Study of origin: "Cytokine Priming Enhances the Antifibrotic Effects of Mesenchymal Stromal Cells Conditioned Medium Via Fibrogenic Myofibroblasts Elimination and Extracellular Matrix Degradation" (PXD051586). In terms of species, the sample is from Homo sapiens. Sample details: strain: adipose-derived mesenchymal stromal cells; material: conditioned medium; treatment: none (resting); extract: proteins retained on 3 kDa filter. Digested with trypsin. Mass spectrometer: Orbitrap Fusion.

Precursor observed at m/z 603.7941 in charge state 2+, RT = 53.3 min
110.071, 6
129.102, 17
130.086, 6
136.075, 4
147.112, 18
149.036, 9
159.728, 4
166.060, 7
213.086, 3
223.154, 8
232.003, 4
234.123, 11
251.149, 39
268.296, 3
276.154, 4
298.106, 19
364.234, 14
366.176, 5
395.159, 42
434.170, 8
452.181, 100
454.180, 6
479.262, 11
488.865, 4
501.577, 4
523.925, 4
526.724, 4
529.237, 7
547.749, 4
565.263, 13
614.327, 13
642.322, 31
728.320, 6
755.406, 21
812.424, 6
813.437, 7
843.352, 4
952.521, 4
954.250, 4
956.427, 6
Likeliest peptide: LHLDYIGPC[+47.9847]K
ID confidence: probable
Also possible: nothing close
Molecular formula: C53H83N13O17S
Precursor mass error: -1.2 ppm
Share of listed intensity explained: 82%
Bond coverage: 8 of 9
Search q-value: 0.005
Protein match: SPARC (SPARC, P09486)
Position in protein: 141-150
Organism: Homo sapiens
Residues the ladder does not order: L1-H2
Fragment annotation:
ion	m/z
immonium H	110.07
y1-H2O	129.10
y1-NH3	130.09
immonium Y	136.08
y1	147.11
a2	223.15
b2	251.15
y2	298.11
b3	364.23
internal HLD	366.18
y3	395.16
y4-H2O	434.17
y4	452.18
b4	479.26
internal HLDY	529.24
y5	565.26
a5	614.33
b5	642.32
y6	728.32
b6	755.41
b7	812.42
y7	843.35
y8	956.43